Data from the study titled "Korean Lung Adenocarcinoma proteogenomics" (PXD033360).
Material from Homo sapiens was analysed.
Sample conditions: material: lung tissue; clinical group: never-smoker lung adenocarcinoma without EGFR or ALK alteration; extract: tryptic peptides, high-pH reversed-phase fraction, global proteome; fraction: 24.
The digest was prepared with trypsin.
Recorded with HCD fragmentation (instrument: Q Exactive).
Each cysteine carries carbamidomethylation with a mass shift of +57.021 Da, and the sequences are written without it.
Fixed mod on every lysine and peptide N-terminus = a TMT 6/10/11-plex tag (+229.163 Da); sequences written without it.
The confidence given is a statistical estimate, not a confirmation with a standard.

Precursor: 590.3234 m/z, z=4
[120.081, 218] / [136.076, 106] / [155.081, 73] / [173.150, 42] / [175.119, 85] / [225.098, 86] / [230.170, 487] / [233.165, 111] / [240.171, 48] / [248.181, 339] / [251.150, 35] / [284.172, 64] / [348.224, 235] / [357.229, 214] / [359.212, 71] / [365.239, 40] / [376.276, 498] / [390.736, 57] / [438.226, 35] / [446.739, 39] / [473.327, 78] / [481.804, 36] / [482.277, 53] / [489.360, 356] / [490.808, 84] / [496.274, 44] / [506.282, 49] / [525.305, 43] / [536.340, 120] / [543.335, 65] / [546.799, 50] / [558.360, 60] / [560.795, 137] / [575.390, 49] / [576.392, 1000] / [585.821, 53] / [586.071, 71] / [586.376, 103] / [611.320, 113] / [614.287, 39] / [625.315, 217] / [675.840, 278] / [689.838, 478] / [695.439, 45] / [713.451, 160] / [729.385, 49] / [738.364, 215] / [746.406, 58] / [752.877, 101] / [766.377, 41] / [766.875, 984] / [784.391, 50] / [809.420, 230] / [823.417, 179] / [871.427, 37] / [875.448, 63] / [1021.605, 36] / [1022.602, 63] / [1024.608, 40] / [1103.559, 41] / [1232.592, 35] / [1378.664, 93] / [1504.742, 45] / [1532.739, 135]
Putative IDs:
* EFTREVEEEPGIHSLK, almost certain, 99%
Backbone bonds with an ion: 13 of 15 | From protein: Hypoxia up-regulated protein 1 (HYOU1, Q9Y4L1) | Residues: 448-463 | Protein's organism: Homo sapiens | Termini: one end was not made by the enzyme
Identified fragments: imm(F) at 120.081; internal-PG at 155.081; internal-HS at 225.098; whole tag at 230.170; internal-IH at 251.150; y4-H2O++ at 348.224; y4++ at 357.229; b1+ at 359.212; y1+ at 376.276; b5-NH3++ at 438.226; b5++ at 446.739; y7-H2O++ at 481.804; y2+ at 489.360; y7++ at 490.808; b6++ at 496.274; b2+ at 506.282; b7++ at 560.795; y3+ at 576.392; precursor-H2O++++ at 585.821; precursor-NH3++++ at 586.071; b8++ at 625.315; b9++ at 689.838; y4-H2O+ at 695.439; y4+ at 713.451; b10++ at 738.364; b4-NH3+ at 746.406; b11++ at 766.875; b12++ at 823.417; b5-NH3+ at 875.448; b7-NH3+ at 1103.559; b8-NH3+ at 1232.592; b9+ at 1378.664; a11+ at 1504.742; b11+ at 1532.739